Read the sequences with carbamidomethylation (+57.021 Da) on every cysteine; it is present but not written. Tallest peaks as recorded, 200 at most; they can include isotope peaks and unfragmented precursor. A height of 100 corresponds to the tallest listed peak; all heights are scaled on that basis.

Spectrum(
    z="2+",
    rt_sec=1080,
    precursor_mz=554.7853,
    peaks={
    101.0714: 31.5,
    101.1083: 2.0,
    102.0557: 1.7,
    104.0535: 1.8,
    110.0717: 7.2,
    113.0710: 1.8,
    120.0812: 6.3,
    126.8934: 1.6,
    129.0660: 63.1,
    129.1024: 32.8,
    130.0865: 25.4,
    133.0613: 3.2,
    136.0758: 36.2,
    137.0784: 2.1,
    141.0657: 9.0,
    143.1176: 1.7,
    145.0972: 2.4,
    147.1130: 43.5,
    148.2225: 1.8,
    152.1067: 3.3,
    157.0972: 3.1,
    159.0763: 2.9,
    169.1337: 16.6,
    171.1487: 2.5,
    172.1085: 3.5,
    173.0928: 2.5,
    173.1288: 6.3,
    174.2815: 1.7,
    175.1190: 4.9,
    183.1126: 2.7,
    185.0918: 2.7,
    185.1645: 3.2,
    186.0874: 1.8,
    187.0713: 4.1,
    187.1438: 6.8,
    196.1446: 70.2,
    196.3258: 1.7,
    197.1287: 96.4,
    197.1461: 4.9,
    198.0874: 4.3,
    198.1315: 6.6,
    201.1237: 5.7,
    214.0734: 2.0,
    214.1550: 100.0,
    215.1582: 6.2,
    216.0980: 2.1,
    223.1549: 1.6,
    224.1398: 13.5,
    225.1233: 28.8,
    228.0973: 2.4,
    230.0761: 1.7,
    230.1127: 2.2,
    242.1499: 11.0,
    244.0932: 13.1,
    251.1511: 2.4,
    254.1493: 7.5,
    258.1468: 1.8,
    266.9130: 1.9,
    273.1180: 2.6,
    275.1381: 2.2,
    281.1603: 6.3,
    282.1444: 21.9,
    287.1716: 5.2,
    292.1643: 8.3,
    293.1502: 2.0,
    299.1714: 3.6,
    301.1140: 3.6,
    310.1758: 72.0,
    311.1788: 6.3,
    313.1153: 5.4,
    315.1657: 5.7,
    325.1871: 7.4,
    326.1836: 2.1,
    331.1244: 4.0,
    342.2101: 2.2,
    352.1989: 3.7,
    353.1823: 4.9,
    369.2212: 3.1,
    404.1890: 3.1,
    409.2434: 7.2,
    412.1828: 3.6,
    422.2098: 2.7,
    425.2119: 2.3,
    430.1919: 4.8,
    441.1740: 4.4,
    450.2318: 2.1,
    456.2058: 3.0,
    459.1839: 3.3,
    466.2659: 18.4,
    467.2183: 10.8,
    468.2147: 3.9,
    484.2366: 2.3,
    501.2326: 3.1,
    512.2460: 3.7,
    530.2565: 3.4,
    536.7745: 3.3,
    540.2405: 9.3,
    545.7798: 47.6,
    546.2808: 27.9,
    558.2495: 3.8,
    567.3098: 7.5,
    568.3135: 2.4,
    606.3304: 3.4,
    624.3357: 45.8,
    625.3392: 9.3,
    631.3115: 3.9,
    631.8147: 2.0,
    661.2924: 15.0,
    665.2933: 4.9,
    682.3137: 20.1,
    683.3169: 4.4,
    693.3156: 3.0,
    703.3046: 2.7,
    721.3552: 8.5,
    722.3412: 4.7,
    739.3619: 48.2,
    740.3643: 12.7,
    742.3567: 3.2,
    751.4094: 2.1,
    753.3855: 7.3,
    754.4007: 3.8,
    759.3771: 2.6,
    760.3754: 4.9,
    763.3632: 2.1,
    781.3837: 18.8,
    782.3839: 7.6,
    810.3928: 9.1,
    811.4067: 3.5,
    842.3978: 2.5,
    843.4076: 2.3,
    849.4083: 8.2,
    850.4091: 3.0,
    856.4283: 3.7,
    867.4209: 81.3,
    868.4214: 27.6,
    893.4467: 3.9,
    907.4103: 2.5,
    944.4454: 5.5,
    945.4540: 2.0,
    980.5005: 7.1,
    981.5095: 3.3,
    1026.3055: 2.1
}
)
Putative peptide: QIGADGTGVYK 99%
Calculated monoisotopic mass: 1107.5560 Da
Share of listed intensity explained: 68%
Backbone bonds with an ion: 10 of 10
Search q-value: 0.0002
Precursor neutral mass: 1107.556 Da
Specificity: one end was not made by the enzyme
What each peak is:
- a2, 214.1550
- y9, 867.4209
- y2, 310.1758
- int(GA), 129.0660
- y7, 739.3619
- parent-H2O(2+), 545.7798
- y6, 624.3357
- y1, 147.1130
- immonium Y, 136.0758
- y1-H2O, 129.1024
- a1, 101.0714
- b2-NH3, 225.1233
- parent-H2O(2+) M+1, 546.2808
- y9 M+1, 868.4214
- y1-NH3, 130.0865
- b3-NH3, 282.1444
- b8-H2O, 682.3137
- b9-H2O, 781.3837
- y4, 466.2659
- b2-H2O, 224.1398
- int(GAD), 244.0932
- y7 M+1, 740.3643
- b2, 242.1499
- y6 M+1, 625.3392
- y8, 810.3928
- int(GT-H2O), 141.0657
- y7-H2O, 721.3552
- y2-H2O, 292.1643
- y9-H2O, 849.4083
- b9-H2O M+1, 782.3839
- y5, 567.3098
- y3, 409.2434
- y10, 980.5005
- b3-H2O, 281.1603
- y2 M+1, 311.1788
- a2 M+1, 215.1582
- int(GTGV), 315.1657
- b10-H2O, 944.4454
- b4-NH3, 353.1823
- y7-NH3, 722.3412
- b8-H2O M+1, 683.3169
- int(GTG-H2O), 198.0874
- int(AD), 187.0713
- int(DGTG), 331.1244
- b4-H2O, 352.1989
- b3, 299.1714
- int(GADG), 301.1140
- y6-H2O, 606.3304
- y10 M+1, 981.5095
- int(GV), 157.0972
- y9-H2O M+1, 850.4091
- int(GT), 159.0763
- y5 M+1, 568.3135
- y9-H2O(2+), 425.2119
- immonium Y M+1, 137.0784
- int(GTG), 216.0980
- b10-H2O M+1, 945.4540
- y2-NH3, 293.1502
- immonium K, 101.1083
- int(TGV), 258.1468

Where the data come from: Proteins were subjected to digestion with trypsin. Tandem mass spectra were obtained on Q Exactive HF by means of HCD fragmentation.